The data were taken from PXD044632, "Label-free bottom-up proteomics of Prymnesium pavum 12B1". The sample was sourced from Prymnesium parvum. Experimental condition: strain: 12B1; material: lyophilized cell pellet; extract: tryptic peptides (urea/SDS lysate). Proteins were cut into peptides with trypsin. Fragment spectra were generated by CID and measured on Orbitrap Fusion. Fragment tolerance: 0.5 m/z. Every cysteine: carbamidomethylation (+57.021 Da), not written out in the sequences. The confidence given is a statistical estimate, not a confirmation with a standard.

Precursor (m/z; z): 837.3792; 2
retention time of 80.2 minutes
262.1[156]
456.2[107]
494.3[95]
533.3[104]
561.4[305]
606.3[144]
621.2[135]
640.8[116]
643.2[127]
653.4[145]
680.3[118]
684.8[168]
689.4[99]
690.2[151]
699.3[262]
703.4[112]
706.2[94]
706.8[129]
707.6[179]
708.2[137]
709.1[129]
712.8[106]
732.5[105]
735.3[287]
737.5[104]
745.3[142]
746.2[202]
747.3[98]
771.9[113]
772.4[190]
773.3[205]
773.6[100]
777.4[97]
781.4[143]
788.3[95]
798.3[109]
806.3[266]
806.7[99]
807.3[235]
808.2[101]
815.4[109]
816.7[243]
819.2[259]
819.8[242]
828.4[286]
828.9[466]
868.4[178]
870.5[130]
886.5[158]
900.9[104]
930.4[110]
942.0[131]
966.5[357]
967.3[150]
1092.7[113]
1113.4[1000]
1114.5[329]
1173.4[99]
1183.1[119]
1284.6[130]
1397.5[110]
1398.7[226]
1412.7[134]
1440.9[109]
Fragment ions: {"y(2)": 262.1, "a(6)": 533.3, "b(6)": 561.4, "y(5)": 606.3, "y(13)^2+": 699.3, "b(7)": 708.2, "y(6)": 735.3, "y(7)-18": 788.3, "y(7)": 806.3, "precursor-18^2+": 828.9, "b(8)": 868.4, "y(8)": 966.5, "y(8) M+1": 967.3, "y(9)": 1113.4, "y(9) M+1": 1114.5, "y(13)": 1397.5, "b(13)": 1412.7}
Possible identities:
1. YIGGGIFCAENTESR - 0.99
Modifications: only the fixed ones | Chemical formula: C71H108N20O25S | Calculated mass: 1672.7515 Da | Cleavages seen: 7 of 14 | Source protein: Uncharacterized protein (AB1Y20_020343, A0AB34JWN9) | Position in protein: 184-198 | Species: Prymnesium parvum | Stretches of unproven order: Y1-I2, G3-I6, N11-E13, S14-R15